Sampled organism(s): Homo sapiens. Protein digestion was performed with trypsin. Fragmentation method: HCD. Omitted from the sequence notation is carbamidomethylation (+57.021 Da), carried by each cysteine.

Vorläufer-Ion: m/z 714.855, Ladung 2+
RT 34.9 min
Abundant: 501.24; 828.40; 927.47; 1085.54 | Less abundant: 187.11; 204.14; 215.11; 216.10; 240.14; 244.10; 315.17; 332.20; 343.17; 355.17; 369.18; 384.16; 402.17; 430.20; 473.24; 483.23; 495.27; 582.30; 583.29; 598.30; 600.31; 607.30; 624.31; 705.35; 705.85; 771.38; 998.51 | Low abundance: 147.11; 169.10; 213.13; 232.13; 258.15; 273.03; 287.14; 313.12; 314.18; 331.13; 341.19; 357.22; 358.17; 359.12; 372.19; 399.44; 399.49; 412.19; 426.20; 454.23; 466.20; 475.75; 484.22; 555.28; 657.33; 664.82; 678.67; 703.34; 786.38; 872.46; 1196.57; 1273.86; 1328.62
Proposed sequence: VDQSAVGFEYQGK at M+1 (90%)
Mods: none | Formula: C63H94N16O22 | Calculated mass: 1426.6729 Da | Matched intensity: 86% | Bond coverage: 12 of 12 | Order not fixed by the main ion series: none
Fragment ions:
147.11 → y1 +K
204.14 → y2 +G
332.20 → y3 +Q
495.27 → y4 +Y
624.31 → y5 +E
771.38 → y6 +F
828.40 → y7 +G
927.47 → y8 +V
998.51 → y9 +A
1085.54 → y10 +S
607.30 → y11++ +Q
1328.62 → y12 +D
664.82 → y12++
215.11 → b2 +VD
343.17 → b3 +Q
430.20 → b4 +S
501.24 → b5 +A
600.31 → b6 +V
657.33 → b7 +G
1196.57 → y11-NH3
598.30 → y11-H2O++
412.19 → b4-H2O
483.23 → b5-H2O
582.30 → b6-H2O
187.11 → a2
315.17 → a3
473.24 → a5
705.35 → precursor-H2O++
705.85 → precursor-NH3++
216.10 → QS internal
240.14 → SAV-H2O internal
244.10 → DQ internal
258.15 → SAV internal
287.14 → QSA internal
313.12 → DQS-H2O internal
331.13 → DQS internal
402.17 → DQSA internal